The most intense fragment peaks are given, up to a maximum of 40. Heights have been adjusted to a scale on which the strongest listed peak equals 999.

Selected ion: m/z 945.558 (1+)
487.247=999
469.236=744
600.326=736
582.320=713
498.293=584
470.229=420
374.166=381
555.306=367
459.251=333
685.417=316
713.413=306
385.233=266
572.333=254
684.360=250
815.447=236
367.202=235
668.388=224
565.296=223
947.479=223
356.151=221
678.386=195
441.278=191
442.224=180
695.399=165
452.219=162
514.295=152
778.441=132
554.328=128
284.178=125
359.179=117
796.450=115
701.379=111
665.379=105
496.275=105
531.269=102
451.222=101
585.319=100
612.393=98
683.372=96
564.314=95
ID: FLPEIITL
Reliability: favoured
Alternatives: SQTGIILTL (outside chance)
Neutral mass: 944.551 Da
Peak annotations under the best match:
y_6	685.42
b_4	487.25
b_5	600.33
b_6	713.41
b_4-H2O	469.24
b_5-H2O	582.32
b_6-H2O	695.40
b_7-H2O	796.45

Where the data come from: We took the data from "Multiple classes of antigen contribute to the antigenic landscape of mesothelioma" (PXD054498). Sample: Homo sapiens. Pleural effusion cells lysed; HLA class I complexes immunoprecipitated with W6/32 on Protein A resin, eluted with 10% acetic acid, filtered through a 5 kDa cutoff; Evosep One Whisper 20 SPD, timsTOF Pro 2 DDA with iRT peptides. The sample: material: pleural effusion cells; clinical group: epithelioid malignant pleural mesothelioma; extract: HLA class I peptides (W6/32 immunoprecipitation). Prep note: protease digestion skipped. Mass spectrometer used: Bruker Daltonics timsTOF series.